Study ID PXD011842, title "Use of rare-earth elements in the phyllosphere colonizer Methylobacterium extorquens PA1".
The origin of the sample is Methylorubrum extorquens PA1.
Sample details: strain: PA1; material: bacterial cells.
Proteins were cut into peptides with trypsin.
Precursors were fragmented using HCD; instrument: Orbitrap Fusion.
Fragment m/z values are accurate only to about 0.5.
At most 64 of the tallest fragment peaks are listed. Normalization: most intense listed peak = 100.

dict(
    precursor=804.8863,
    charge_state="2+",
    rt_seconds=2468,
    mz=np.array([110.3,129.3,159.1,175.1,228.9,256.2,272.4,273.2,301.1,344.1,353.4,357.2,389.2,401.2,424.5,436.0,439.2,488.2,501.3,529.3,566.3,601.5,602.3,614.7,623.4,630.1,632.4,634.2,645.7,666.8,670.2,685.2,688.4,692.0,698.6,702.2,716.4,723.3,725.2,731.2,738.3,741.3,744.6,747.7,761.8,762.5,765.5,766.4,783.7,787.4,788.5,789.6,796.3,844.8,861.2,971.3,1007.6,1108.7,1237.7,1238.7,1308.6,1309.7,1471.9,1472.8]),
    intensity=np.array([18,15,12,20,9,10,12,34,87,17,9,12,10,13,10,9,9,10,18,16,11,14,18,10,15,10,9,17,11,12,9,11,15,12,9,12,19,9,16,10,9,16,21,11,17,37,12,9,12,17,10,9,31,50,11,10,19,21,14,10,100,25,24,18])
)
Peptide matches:
  HYAETYGVSLSPER	confident
Modified residues: none; Molecular formula: C71H105N19O24; Precursor error: +0.0 ppm; Measured neutral mass: 1607.758 Da; Order not shown by the fragments: P12-E13
Marked peaks:
175.1 → y1+
273.2 → a2+
301.1 → b2+
344.1 → a3+
401.2 → y3+
488.2 → y4+
501.3 → b4+
601.5 → y5+
602.3 → b5+
688.4 → y6+
765.5 → b6+
787.4 → y7+
788.5 → y7+ iso1
796.3 → prec-H2O++
844.8 → y8+
1007.6 → y9+
1108.7 → y10+
1237.7 → y11+
1238.7 → y11+ iso1
1308.6 → y12+
1309.7 → y12+ iso1
1471.9 → y13+
1472.8 → y13+ iso1